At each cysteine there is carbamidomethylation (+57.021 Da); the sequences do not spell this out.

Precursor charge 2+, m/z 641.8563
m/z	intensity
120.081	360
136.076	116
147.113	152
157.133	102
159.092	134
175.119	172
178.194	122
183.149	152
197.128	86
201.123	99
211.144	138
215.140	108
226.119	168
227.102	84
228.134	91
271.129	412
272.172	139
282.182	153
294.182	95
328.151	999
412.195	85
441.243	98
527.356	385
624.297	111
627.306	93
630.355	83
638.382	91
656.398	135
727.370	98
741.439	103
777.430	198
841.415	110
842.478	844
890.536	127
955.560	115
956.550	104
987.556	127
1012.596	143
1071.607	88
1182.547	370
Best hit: [+27.9949]-ELGIWEPLAVK
Est. probability: 0.90
Chemical formula: C61H95N13O17
Matched intensity: 51%
Backbone bonds with an ion: 6 of 10
Protein's organism: Homo sapiens
Precursor neutral mass: 1281.698 Da
Residues the ladder does not order: E1-L2, P7-V10
Peaks accounted for: y(1) at 147.11, Imm-W at 159.09, int(PL-28) at 183.15, int(PL) at 211.14, int(EP) at 227.10, b(2) at 271.13, int(PLA) at 282.18, b(3) at 328.15, y(5) at 527.36, y(6)-18 at 638.38, y(6) at 656.40, y(7) at 842.48, y(8) at 955.56

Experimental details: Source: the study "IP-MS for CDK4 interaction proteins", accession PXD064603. Derived from Homo sapiens. The sample: strain: HEK-293T; material: cells; genotype: Flag-CDK4 overexpression; treatment: anti-Flag immunoprecipitation; time: 48 h after transfection; extract: Flag M2-agarose pull-down, SDS-PAGE. Protease used: trypsin. The instrument was Orbitrap Fusion Lumos, and the fragmentation method was HCD.